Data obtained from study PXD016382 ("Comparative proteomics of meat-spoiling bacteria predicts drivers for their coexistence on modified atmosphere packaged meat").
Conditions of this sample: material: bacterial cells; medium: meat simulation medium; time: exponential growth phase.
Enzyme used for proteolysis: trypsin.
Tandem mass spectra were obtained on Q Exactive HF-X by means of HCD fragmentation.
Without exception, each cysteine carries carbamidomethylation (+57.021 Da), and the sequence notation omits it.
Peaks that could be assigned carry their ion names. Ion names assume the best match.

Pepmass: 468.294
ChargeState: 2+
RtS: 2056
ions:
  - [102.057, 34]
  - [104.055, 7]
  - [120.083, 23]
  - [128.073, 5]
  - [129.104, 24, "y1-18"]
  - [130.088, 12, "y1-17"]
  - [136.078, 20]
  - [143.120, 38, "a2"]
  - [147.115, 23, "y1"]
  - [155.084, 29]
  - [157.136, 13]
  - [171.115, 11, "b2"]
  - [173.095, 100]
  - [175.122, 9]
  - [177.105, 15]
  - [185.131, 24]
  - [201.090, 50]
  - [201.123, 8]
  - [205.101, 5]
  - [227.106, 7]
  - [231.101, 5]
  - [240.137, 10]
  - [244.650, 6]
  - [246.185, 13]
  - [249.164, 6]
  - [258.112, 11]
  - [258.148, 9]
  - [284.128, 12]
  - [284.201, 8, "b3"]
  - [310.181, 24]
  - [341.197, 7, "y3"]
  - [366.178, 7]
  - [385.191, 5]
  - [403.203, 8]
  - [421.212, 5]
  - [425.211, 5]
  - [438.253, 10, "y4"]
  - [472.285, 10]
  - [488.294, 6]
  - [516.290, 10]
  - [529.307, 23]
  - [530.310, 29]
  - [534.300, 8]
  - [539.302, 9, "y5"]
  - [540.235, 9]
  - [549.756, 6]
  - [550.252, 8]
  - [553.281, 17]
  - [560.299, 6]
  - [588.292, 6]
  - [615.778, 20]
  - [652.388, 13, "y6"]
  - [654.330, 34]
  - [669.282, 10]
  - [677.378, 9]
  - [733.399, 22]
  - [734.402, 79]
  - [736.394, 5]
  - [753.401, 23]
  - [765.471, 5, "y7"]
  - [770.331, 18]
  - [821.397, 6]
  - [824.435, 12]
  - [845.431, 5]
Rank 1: GLILTPHGK, 90%
Modified residues: none; Species: Brochothrix thermosphacta; Observed mass: 934.573 Da; Residues the ladder does not order: G1-L2, H7-G8
Likely co-fragmented peptide: IAVTGYTGR, 2+, precursor 469.26. Ions: y1 175.122, b2 185.131, y5 553.281, y6 654.330, y7 753.401, y8 824.435